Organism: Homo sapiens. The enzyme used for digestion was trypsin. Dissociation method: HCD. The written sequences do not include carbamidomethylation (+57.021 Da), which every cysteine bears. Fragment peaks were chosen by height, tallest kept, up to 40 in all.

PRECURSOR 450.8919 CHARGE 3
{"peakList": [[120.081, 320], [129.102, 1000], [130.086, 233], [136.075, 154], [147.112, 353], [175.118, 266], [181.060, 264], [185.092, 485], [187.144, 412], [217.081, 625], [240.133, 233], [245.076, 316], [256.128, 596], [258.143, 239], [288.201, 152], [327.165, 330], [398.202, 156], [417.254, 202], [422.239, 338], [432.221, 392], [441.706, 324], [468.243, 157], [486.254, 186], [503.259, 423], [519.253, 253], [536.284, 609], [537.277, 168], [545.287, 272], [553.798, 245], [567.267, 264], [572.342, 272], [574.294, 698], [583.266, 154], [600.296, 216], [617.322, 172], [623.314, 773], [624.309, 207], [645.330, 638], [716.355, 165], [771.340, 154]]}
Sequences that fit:
1. DEKLNQSNFQK	0.99
Mods: none; Formula: C57H91N17O21; Monoisotopic mass: 1349.6575 Da; Precursor error: -2.7 ppm; Intensity explained: 47%; Backbone bonds with an ion: 7 of 10; Organism: Homo sapiens; Observed mass: 1349.654 Da
Identified fragments: 120.08 immonium F; 129.10 y1-H2O+; 130.09 y1-NH3+; 147.11 y1+; 217.08 a2+; 245.08 b2+; 258.14 y2-NH3+; 422.24 y3+; 468.24 b4-H2O+; 486.25 b4+; 519.25 y4-NH3+; 536.28 y4+; 545.29 y9-NH3++; 553.80 y9++; 583.27 b5-NH3+; 600.30 b5+; 623.31 y5+